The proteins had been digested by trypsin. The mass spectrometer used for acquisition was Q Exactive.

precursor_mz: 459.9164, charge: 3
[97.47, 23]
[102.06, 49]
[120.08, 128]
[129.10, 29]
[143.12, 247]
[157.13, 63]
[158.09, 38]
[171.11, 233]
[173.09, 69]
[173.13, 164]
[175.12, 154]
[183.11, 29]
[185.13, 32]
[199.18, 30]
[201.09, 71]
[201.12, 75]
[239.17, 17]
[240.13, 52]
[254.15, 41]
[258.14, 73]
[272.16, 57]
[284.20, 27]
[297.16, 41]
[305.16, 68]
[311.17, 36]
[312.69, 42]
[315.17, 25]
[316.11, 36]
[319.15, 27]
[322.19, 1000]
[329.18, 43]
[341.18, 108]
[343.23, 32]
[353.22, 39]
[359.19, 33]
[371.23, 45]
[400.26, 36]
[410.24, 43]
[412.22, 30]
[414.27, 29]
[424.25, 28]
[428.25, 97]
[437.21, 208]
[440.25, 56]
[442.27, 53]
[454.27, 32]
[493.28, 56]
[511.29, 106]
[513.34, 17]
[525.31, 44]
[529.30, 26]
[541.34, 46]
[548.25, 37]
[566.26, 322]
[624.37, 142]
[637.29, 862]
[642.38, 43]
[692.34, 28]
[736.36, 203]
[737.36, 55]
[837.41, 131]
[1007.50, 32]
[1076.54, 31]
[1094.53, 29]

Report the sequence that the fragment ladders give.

Precursor record: m/z 459.9164 | charge 3+ | neutral mass 1376.727 Da.

The y ions, taken from the C-terminus, build up from water plus a proton (19.018):
y1 175.12: +156.10 = R
y2 322.19: +147.07 = F
y3 437.21: +115.02 = D
y4 566.26: +129.05 = E
y5 637.29: +71.03 = A
y6 736.36: +99.07 = V
y7 837.41: +101.05 = T
MH+ minus the last y ion: 540.32 = an open gap

b ions: N-terminus first, starting mass one proton (1.007):
b2 171.11: +170.10 = a gap that could be A + V, or G + L/I
b3 284.20: +113.09 = L/I
b4 371.23: +87.03 = S
b5 428.25: +57.02 = G
b6 541.34: +113.09 = L/I
b7 642.38: +101.04 = T

Putting the steps together: [170.10 Da]LSGLTVAEDFR. This is not a full sequence. Leu and Ile weigh the same, so both are written L.

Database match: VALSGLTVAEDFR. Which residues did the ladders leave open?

170.10: VA, 170.106 by calculation
Whole peptide: calculated 1376.730 Da, measured 1376.727.

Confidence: very high, 99%
Labelled peaks:
102.06,imm E
120.08,imm F
143.12,a2
157.13,AL-28 internal
158.09,y1-17
171.11,b2
173.09,AE-28 internal
173.13,LS-28 internal
175.12,y1
183.11,LS-18 internal
185.13,AL internal
201.09,AE internal
201.12,LS internal
240.13,LSG-18 internal
254.15,ALS-18 internal
258.14,LSG internal
272.16,ALS internal
284.20,b3
305.16,y2-17
316.11,AED internal
319.15,y5^2
322.19,y2
329.18,ALSG internal
343.23,a4
353.22,b4-18
359.19,SGLT internal
371.23,b4
400.26,a5
410.24,b5-18
428.25,b5
437.21,y3
513.34,a6
541.34,b6
548.25,y4-18
566.26,y4
624.37,b7-18
637.29,y5
642.38,b7
736.36,y6
837.41,y7
1076.54,y10-18